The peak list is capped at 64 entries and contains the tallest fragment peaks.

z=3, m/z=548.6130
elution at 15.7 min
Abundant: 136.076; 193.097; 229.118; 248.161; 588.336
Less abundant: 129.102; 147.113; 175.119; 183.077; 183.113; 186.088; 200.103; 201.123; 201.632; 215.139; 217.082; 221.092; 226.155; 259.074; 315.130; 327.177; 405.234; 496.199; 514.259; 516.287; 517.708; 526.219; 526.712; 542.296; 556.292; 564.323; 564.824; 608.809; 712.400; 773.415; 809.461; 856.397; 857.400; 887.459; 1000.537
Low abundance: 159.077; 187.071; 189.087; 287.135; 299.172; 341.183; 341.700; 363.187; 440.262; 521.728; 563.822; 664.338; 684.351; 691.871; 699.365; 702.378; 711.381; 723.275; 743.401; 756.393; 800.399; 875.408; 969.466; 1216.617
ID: LDAQSEINANPKDTK
Confidence: 99%
Calculated mass: 1642.8162 Da | Backbone bonds with an ion: 10 of 14 | Taxon: Caulobacter vibrioides | Order not fixed by the main ion series: L1-D2, A3-Q4, S5-E6, P11-K12
Fragment assignments:
ion	m/z
y(1) +K	147.113
y(2) +T	248.161
y(3) +D	363.187
y(5) +PK	588.336
y(6) +N	702.378
y(7) +A	773.415
y(8) +N	887.459
y(9) +I	1000.537
y(11) +SE	1216.617
y(11)++	608.809
b(2) +LD	229.118
y(1)-H2O	129.102
y(7)-NH3	756.393
y(10)-H2O++	556.292
a(2)	201.123
internal-AQS	287.135
internal-INA	299.172
internal-DAQ	315.130
internal-PKD	341.183

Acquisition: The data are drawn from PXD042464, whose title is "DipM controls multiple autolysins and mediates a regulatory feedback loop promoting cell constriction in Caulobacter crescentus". Sample source (organism): Caulobacter vibrioides. Recorded for this sample: strain: NA1000 derivative; material: cells; extract: anti-FLAG co-immunoprecipitation after formaldehyde crosslinking. Digested with trypsin. Spectra from Q Exactive Plus, fragmentation method HCD.